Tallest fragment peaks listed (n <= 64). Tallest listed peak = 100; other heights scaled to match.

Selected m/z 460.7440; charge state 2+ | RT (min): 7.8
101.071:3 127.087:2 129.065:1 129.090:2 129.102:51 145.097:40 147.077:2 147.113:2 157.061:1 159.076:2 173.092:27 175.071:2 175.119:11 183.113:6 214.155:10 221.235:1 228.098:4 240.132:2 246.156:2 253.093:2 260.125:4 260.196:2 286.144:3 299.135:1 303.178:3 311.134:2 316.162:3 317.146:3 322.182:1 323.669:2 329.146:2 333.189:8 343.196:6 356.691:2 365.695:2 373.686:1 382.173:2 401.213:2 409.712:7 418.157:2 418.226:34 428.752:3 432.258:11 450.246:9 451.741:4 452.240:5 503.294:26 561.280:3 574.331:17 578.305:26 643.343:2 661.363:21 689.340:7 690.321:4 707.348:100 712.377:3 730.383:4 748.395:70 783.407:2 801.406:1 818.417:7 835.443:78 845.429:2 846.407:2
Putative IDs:
1) TASSAAVSAR | high
Modified residues: none
Formula: C36H65N13O15
Calculated mass: 919.4723 Da
Error: +1.2 ppm
Matched intensity: 38%
Backbone bonds with an ion: 8 of 9
Precursor neutral mass: 919.473 Da
Residues the ladder does not order: T1-A2
Fragment annotation: [(175.119, "y1"), (246.156, "y2"), (333.189, "y3"), (432.258, "y4"), (503.294, "y5"), (574.331, "y6"), (661.363, "y7"), (748.395, "y8"), (173.092, "b2"), (260.125, "b3"), (316.162, "y3-NH3"), (322.182, "y7-H2O^2"), (730.383, "y8-H2O"), (365.695, "y8-H2O^2"), (401.213, "y9-H2O^2"), (329.146, "b4-H2O"), (145.097, "a2"), (451.741, "precursor-H2O^2"), (317.146, "int. ASSA")]

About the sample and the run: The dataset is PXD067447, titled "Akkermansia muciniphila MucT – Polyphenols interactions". Source organism: Akkermansia muciniphila ATCC BAA-835. Experimental condition: strain: MucT (ATCC BAA-835); material: cells; medium: basal medium; treatment: vehicle control; time: 21 h. Enzyme: trypsin. Instrument: Orbitrap Exploris 480; fragmentation: HCD.